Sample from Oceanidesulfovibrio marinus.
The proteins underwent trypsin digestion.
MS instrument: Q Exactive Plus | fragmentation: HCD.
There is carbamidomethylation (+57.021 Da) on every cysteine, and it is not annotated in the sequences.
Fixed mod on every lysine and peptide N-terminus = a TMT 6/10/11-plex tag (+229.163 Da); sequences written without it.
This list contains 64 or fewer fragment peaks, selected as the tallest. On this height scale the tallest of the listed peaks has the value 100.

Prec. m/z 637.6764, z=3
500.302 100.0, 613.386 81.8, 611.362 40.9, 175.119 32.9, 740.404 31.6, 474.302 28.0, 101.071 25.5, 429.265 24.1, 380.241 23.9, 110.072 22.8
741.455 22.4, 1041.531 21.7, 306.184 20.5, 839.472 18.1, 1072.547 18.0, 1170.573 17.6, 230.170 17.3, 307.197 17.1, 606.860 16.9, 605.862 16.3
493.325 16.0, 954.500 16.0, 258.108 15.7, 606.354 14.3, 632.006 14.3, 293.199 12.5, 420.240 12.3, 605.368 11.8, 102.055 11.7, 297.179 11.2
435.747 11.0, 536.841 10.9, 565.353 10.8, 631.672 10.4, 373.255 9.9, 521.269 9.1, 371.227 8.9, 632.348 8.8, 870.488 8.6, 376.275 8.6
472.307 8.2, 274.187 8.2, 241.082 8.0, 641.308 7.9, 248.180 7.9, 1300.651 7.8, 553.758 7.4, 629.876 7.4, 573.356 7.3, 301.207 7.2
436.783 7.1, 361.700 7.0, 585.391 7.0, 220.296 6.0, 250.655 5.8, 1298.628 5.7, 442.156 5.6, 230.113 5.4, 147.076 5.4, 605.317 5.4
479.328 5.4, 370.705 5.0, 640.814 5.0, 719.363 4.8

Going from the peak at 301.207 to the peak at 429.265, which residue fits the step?
Observed difference: 128.058. Matching residue: glutamine (Q). Residue mass: 128.059.

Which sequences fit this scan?
- AQAIQESDVEHTVVR: almost certain

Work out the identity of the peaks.
101.07,Q immonium
102.06,E immonium
110.07,H immonium
175.12,y1
230.11,internal QE-CO
230.17,cleaved tag
258.11,internal QE
274.19,y2
297.18,y5-H2O++
301.21,b1
306.18,y5++
361.70,y6-H2O++
370.71,y6++
373.26,y3
420.24,y7++
429.27,b2
472.31,a3
474.30,y4
500.30,b3
521.27,y9++
585.39,a4
611.36,y5
613.39,b4
631.67,precursor-H2O+++
632.01,precursor-NH3+++
640.81,y11-H2O++
641.31,y11-NH3++
719.36,b11++
740.40,y6
839.47,y7
870.49,b6
954.50,y8
1041.53,y9
1072.55,b8
1170.57,y10
1298.63,y11
1300.65,b10

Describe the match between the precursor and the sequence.
+0.7 ppm, based on a calculated m/z of 637.6760.

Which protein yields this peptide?
Insulinase family protein (E8L03_07705, A0ABX6NDZ7), residues 25 to 39; the same sequence is also encoded elsewhere (other genes: 1).

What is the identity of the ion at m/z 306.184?
The peak at m/z 306.184 is the ion y5++, which here means the last 5 residues (HTVVR), charge 2+.